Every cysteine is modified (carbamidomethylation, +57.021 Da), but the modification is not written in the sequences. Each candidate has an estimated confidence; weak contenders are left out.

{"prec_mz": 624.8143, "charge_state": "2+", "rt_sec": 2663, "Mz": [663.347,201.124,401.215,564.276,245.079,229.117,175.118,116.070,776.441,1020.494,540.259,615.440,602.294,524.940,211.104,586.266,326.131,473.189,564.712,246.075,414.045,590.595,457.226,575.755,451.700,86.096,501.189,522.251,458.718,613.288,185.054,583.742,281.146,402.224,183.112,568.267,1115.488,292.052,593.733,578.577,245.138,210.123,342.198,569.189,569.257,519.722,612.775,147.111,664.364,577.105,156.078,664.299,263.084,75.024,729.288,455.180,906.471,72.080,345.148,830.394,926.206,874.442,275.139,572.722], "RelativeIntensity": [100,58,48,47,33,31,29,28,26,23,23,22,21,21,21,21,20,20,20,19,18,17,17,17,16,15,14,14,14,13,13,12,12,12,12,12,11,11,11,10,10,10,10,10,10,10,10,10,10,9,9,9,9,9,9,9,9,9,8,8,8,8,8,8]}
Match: EVDEIVYPER (0.90)
PTMs: none
Elemental formula: C55H85N13O20
Calculated mass: 1247.6034 Da
Error: +8.5 ppm
Backbone bonds with an ion: 6 of 9
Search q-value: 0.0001
Neutral mass: 1247.614 Da
Residues whose order the peaks leave open: E1-V2, D3-E4, P8-E9
Explained peaks:
  175.118 y1
  401.215 y3
  564.276 y4
  663.347 y5
  776.441 y6
  1020.494 y8
  229.117 b2
  473.189 b4
  586.266 b5
  211.104 b2-H2O
  326.131 b3-H2O
  455.180 b4-H2O
  568.267 b5-H2O
  830.394 b7-H2O
  201.124 a2
  245.079 internal-DE
  457.226 internal-VDEI
  72.080 V immonium
  86.096 L/I immonium

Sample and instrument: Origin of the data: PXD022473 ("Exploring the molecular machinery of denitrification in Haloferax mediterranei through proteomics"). The material is from Haloferax mediterranei ATCC 33500. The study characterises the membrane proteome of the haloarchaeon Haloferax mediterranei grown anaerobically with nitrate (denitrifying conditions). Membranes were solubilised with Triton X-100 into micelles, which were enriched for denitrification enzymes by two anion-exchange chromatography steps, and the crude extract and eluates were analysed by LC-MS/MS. Conditions of this sample: strain: R-4 (ATCC 33500); material: membrane fraction (detergent micelles); genotype: wild type; treatment: anaerobic with 50 mM nitrate (denitrifying); time: 6 days anaerobic incubation; medium: 20% salt water with 0.5% yeast extract; extract: Triton X-100 solubilised membrane proteins; method: reversed-phase peptide LC, positive ESI QTOF, Auto MS/MS. The proteins underwent trypsin digestion. Fragmentation | CID.